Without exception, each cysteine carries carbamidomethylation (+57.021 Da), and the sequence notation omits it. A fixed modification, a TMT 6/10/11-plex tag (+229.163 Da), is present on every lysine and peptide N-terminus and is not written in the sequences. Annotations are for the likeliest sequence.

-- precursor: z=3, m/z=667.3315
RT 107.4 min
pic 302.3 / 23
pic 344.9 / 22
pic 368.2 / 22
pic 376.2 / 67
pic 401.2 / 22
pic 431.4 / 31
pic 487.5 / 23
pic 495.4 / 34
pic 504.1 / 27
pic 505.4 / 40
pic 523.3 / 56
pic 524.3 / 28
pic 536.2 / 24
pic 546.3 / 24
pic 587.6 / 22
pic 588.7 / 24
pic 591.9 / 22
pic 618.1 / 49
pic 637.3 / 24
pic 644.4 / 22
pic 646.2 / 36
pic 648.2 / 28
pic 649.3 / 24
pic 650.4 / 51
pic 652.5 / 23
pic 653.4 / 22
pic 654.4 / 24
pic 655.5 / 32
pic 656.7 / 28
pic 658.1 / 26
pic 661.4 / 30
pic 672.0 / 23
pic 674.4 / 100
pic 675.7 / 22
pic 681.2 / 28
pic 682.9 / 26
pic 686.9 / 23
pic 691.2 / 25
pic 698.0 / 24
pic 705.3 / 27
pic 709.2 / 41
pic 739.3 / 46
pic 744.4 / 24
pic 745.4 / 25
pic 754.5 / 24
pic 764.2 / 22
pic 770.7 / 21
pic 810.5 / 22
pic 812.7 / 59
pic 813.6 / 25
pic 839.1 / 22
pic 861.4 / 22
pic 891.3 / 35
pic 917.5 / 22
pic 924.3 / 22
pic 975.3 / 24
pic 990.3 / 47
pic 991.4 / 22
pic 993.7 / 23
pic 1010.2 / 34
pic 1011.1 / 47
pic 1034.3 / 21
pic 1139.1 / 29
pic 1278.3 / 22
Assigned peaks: 376.2 = y_1; 523.3 = y_2; 652.5 = y_3; 709.2 = y_4; 1010.2 = y_7; 648.2 = y_9^2; 344.9 = b_1; 618.1 = b_3; 705.3 = b_4; 891.3 = b_5; 990.3 = b_6; 495.4 = b_6^2; 646.2 = b_9^2; 674.4 = b_10^2; 739.3 = b_11^2; 812.7 = b_12^2; 691.2 = y_4-H2O; 637.3 = b_9-H2O^2; 661.4 = precursor-H2O^3; 991.4 = b_6 isotope
Matches: {"DCISWVGDEGEFK": "99%"}
Formula: C83[13C]8H136N18[15N]2O28S; Calculated monoisotopic mass: 1998.9763 Da; Error: -1.8 ppm; Intensity explained: 42%; Cleavages seen: 9 of 12; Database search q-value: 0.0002; Protein's organism: Homo sapiens; Precursor neutral mass: 1998.973 Da; Stretches of unproven order: C2-I3, G7-E9

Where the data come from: The sample comes from Homo sapiens. Cleaved with trypsin. Mass spectrometer: Orbitrap Fusion. Fragmentation method: CID. Fragment m/z values are accurate only to about 0.5.